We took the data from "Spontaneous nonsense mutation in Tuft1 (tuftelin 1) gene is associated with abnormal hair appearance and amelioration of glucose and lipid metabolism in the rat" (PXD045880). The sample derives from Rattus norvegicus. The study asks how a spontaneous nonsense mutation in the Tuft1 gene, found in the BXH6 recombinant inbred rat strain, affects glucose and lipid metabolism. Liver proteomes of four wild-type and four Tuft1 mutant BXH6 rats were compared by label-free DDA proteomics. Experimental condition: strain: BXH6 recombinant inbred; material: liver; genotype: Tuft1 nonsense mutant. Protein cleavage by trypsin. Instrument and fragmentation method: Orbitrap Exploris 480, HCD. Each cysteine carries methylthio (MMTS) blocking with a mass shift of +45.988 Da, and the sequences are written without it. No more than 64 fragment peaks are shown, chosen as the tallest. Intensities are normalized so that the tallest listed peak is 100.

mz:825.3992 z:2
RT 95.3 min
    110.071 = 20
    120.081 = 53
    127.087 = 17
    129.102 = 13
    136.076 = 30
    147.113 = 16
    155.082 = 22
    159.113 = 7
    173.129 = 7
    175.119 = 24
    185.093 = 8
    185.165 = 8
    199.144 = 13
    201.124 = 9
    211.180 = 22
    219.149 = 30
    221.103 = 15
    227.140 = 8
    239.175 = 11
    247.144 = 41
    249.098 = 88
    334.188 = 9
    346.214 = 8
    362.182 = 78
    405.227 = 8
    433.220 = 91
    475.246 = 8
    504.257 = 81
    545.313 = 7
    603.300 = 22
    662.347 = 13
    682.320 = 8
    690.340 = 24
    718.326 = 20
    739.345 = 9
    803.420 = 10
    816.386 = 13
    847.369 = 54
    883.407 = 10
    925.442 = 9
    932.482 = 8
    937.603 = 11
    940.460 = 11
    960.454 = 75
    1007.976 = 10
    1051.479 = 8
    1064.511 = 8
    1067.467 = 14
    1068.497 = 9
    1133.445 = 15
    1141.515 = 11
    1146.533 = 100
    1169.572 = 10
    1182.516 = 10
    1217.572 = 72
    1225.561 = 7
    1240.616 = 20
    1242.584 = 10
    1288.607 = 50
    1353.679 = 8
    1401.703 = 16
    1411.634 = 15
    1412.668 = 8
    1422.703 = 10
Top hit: [Gln->pyro-Glu]-QHLAAWIEDQNWR 99%
Modifications: cyclisation to pyroglutamate on the N-terminus
Calculated mass: 1648.7746 Da
Protein match: Signal transducer and activator of transcription (Stat2, Q5XI26)
Labelled peaks:
    110.071 = 20 "immonium H"
    120.081 = 53 "?"
    127.087 = 17 "?"
    129.102 = 13 "?"
    136.076 = 30 "?"
    147.113 = 16 "?"
    155.082 = 22 "?"
    159.113 = 7 "?"
    173.129 = 7 "?"
    175.119 = 24 "y1"
    185.093 = 8 "?"
    185.165 = 8 "?"
    199.144 = 13 "?"
    201.124 = 9 "?"
    211.180 = 22 "?"
    219.149 = 30 "?"
    221.103 = 15 "a2"
    227.140 = 8 "?"
    239.175 = 11 "?"
    247.144 = 41 "?"
    249.098 = 88 "b2"
    334.188 = 9 "a3"
    346.214 = 8 "?"
    362.182 = 78 "b3"
    405.227 = 8 "a4"
    433.220 = 91 "b4"
    475.246 = 8 "y3"
    504.257 = 81 "b5"
    545.313 = 7 "?"
    603.300 = 22 "y4"
    662.347 = 13 "?"
    682.320 = 8 "?"
    690.340 = 24 "b6"
    718.326 = 20 "y5"
    739.345 = 9 "?"
    803.420 = 10 "b7"
    816.386 = 13 "p-H2O(2+)"
    847.369 = 54 "y6"
    883.407 = 10 "?"
    925.442 = 9 "?"
    932.482 = 8 "?"
    937.603 = 11 "?"
    940.460 = 11 "?"
    960.454 = 75 "y7"
    1007.976 = 10 "?"
    1051.479 = 8 "?"
    1064.511 = 8 "?"
    1067.467 = 14 "?"
    1068.497 = 9 "?"
    1133.445 = 15 "?"
    1141.515 = 11 "?"
    1146.533 = 100 "y8"
    1169.572 = 10 "?"
    1182.516 = 10 "?"
    1217.572 = 72 "y9"
    1225.561 = 7 "?"
    1240.616 = 20 "?"
    1242.584 = 10 "?"
    1288.607 = 50 "y10"
    1353.679 = 8 "?"
    1401.703 = 16 "y11"
    1411.634 = 15 "?"
    1412.668 = 8 "?"
    1422.703 = 10 "?"